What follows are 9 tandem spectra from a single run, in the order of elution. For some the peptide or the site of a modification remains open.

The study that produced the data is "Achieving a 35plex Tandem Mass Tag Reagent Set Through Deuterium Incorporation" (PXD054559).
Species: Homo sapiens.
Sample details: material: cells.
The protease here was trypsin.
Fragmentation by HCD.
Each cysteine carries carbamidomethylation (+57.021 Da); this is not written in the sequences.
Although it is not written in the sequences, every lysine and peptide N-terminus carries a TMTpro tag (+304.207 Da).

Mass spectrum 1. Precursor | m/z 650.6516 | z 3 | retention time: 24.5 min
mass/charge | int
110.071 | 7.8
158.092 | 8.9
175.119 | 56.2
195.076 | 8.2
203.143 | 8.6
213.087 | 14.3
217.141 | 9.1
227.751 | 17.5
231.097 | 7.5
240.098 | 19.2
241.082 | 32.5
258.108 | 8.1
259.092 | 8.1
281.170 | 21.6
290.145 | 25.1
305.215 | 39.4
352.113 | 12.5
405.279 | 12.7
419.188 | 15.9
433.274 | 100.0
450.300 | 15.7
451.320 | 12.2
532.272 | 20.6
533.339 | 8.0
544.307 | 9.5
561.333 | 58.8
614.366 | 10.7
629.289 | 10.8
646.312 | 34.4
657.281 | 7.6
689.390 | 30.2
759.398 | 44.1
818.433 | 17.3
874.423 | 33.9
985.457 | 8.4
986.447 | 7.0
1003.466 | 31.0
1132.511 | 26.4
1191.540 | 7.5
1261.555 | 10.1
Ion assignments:
175.119 y1 +R
290.145 y2 +D
419.188 y3 +E
532.272 y4 +L
646.312 y5 +N
759.398 y6 +L
874.423 y7 +D
1003.466 y8 +E
1132.511 y9 +E
1261.555 y10 +E
433.274 b1 +Q
561.333 b2 +Q
689.390 b3 +Q
818.433 b4 +E
1191.540 b7 +EED
158.092 y1-NH3
629.289 y5-NH3
985.457 y8-H2O
986.447 y8-NH3
544.307 b2-NH3
405.279 a1
533.339 a2
231.097 internal EE-CO
240.098 internal QE-H2O
241.082 internal EE-H2O
258.108 internal QE
259.092 internal EE
305.215 cleaved tag
Match: QQQEEEDLNLEDR, confident, 99%
Intensity explained: 83%; Bond coverage: 12 of 12; Observed mass: 1948.933 Da; Residues whose order the peaks leave open: none

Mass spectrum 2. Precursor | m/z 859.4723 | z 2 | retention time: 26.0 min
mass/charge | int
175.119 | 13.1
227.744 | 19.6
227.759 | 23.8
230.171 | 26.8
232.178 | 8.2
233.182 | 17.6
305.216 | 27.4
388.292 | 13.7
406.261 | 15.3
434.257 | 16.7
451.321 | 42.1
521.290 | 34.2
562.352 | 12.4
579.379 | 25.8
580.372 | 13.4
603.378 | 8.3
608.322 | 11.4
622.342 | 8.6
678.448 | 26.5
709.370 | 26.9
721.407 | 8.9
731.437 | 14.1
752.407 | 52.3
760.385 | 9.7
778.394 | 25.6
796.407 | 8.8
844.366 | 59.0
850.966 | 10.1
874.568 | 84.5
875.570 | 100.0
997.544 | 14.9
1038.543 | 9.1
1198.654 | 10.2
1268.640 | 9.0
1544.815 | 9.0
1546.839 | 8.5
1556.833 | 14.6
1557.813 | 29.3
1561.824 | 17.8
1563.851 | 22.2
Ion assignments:
451.321 y1 +K
997.544 y7
406.261 b1 +T
521.290 b2 +D
608.322 b3 +S
721.407 b4 +L
562.352 y2-H2O
850.966 parent-NH3²⁺
305.216 cleaved tag
Match: TDSLTSGATEK, fairly confident, 85%
Intensity explained: 19%; Bond coverage: 5 of 10; Observed mass: 1716.930 Da; Residues whose order the peaks leave open: T5-E10

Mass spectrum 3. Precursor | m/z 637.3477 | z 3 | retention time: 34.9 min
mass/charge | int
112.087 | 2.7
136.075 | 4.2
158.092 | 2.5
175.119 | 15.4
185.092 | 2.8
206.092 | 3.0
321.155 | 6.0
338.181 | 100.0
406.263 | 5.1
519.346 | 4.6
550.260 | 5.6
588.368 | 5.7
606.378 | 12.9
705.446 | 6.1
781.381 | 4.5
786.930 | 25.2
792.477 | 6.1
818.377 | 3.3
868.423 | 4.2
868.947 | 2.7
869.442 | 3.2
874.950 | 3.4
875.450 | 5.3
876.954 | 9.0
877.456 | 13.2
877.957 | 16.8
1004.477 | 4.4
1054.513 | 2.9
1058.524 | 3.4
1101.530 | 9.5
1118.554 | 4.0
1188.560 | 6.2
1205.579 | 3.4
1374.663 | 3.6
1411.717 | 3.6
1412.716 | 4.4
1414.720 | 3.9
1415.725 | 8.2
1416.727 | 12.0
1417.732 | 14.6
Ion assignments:
175.119 y1 +R
338.181 y2 +Y
550.260 y4 +PD
1118.554 y9
1205.579 y10 +S
406.263 b1 +T
519.346 b2 +L
606.378 b3 +S
705.446 b4 +V
792.477 b5 +S
786.930 b12²⁺
158.092 y1-NH3
321.155 y2-NH3
818.377 y6-NH3
1004.477 y8-NH3
1101.530 y9-NH3
1188.560 y10-NH3
1374.663 y12-NH3
588.368 b3-H2O
185.092 internal SP
112.087 Imm-R-NH3
136.075 Imm-Y
Match: TLSVSPSVERPDYR, confident, 99%
Intensity explained: 67%; Bond coverage: 8 of 13; Observed mass: 1909.021 Da; Residues whose order the peaks leave open: P6-R10, P11-D12

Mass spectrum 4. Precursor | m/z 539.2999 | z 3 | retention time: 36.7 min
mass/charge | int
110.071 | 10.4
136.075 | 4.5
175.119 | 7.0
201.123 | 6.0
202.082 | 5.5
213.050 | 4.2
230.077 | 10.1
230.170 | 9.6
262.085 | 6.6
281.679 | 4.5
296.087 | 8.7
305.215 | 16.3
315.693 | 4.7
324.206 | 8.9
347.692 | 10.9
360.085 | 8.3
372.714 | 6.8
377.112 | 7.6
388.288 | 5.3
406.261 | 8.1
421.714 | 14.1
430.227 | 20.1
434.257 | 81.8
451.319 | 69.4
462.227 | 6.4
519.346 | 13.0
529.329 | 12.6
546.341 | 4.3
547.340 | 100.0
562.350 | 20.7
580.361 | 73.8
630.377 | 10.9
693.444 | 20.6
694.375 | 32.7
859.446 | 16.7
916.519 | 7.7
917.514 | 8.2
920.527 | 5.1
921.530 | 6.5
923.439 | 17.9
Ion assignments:
451.319 y1 +K
580.361 y2 +E
693.444 y3 +L
434.257 b1 +E
547.340 b2 +I
694.375 b3 +M[+15.9949]
923.439 b5 +ND
562.350 y2-H2O
281.679 y2-H2O²⁺
529.329 b2-H2O
630.377 b3-CH4SO
859.446 b5-CH4SO
406.261 a1
519.346 a2
202.082 internal ND-CO
230.077 internal ND
262.085 internal M[+15.9949]N
377.112 internal M[+15.9949]ND
305.215 cleaved tag
Match: EIM[+15.9949]NDLEK, confident, 99%
Intensity explained: 76%; Bond coverage: 6 of 7; Observed mass: 1614.878 Da; Residues whose order the peaks leave open: N4-D5

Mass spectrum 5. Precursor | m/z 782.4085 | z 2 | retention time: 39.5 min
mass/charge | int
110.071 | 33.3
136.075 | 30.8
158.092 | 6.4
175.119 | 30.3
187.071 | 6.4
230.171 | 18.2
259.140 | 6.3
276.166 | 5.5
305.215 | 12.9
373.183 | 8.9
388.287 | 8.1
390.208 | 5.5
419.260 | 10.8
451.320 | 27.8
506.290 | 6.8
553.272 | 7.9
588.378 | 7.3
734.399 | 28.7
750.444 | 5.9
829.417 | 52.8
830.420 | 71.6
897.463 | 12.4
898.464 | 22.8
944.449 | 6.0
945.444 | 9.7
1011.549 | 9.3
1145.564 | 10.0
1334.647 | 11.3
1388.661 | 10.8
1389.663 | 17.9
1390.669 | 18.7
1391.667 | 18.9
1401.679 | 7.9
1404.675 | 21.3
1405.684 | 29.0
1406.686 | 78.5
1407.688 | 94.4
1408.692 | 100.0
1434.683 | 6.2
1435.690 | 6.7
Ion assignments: no assignments
Match: unknown
Observed mass: 1562.802 Da

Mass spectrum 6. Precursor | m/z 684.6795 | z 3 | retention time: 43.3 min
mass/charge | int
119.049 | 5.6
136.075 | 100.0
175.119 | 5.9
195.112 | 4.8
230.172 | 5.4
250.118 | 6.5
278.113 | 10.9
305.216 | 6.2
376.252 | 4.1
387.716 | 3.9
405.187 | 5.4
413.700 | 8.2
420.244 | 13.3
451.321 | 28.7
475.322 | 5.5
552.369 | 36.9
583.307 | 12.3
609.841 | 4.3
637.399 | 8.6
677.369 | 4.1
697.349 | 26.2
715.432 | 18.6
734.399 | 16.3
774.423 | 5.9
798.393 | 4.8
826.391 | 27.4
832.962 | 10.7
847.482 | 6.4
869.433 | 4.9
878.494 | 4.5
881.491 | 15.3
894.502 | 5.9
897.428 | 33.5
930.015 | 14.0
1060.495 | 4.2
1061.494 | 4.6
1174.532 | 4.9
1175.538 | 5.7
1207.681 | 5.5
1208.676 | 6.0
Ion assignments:
451.321 y1 +K
552.369 y2 +T
715.432 y3 +Y
878.494 y4 +Y
420.244 b1 +D
583.307 b2 +Y
697.349 b3 +N
826.391 b4 +E
897.428 b5 +A
1060.495 b6 +Y
1174.532 b7 +N
798.393 a4
869.433 a5
250.118 internal YN-CO
278.113 internal YN
136.075 Imm-Y
305.216 cleaved tag
1061.494 b6 13C
1175.538 b7 13C
Match: DYNEAYNYYTK, confident, 99%
Intensity explained: 70%; Bond coverage: 10 of 10; Observed mass: 2051.017 Da; Residues whose order the peaks leave open: none

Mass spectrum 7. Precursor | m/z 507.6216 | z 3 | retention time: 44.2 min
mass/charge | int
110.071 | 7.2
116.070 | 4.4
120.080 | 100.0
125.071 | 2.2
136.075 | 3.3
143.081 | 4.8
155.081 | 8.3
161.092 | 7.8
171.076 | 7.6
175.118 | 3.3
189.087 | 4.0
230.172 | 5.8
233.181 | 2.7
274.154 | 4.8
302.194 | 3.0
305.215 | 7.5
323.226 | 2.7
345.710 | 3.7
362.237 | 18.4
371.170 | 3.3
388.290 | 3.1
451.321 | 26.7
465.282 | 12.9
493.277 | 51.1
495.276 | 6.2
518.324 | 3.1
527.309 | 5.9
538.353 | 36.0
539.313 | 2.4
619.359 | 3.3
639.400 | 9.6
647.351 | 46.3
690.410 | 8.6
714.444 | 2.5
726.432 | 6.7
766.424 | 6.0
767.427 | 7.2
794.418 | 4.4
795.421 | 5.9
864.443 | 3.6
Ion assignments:
451.321 y1 +K
538.353 y2 +S
639.400 y3 +T
726.432 y4 +S
362.237 b1 +G
493.277 b2 +M
647.351 b4 +PG
794.418 b5 +F
465.282 a2
619.359 a4
766.424 a5
155.081 internal PG
161.092 internal ST-CO
171.076 internal ST-H2O
189.087 internal ST
120.080 Imm-F
305.215 cleaved tag
767.427 a5 13C
795.421 b5 13C
Match: GMPGFSTSK with an M+1 precursor, fairly confident, 90%
Intensity explained: 81%; Bond coverage: 7 of 8; Observed mass: 1519.843 Da (M+1 peak); Residues whose order the peaks leave open: P3-G4

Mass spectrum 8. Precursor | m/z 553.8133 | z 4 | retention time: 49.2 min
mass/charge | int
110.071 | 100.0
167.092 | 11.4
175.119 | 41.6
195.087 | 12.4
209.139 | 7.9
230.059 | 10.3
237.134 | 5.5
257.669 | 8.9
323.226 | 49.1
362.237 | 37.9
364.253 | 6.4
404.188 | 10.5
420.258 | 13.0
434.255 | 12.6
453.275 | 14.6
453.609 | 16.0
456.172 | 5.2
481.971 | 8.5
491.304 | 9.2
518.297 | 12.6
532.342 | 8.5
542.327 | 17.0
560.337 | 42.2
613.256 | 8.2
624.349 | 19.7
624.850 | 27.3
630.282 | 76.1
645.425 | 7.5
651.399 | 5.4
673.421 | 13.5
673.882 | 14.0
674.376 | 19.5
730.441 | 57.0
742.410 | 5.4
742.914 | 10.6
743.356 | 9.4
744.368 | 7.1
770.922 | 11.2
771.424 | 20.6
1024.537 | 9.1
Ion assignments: no assignments
Match: no confident match
Observed mass: 2211.224 Da

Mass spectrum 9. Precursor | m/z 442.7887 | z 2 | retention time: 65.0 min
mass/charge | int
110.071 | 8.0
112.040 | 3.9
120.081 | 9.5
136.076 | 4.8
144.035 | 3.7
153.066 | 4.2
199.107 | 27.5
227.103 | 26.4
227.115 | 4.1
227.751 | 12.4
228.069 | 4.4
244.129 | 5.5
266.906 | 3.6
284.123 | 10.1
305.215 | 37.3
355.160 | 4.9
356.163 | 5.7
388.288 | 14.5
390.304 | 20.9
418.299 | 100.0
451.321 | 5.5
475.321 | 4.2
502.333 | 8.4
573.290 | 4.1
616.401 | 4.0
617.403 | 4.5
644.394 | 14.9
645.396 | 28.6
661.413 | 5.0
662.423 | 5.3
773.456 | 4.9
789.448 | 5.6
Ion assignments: no assignments
Match: no peptide assigned
Observed mass: 883.563 Da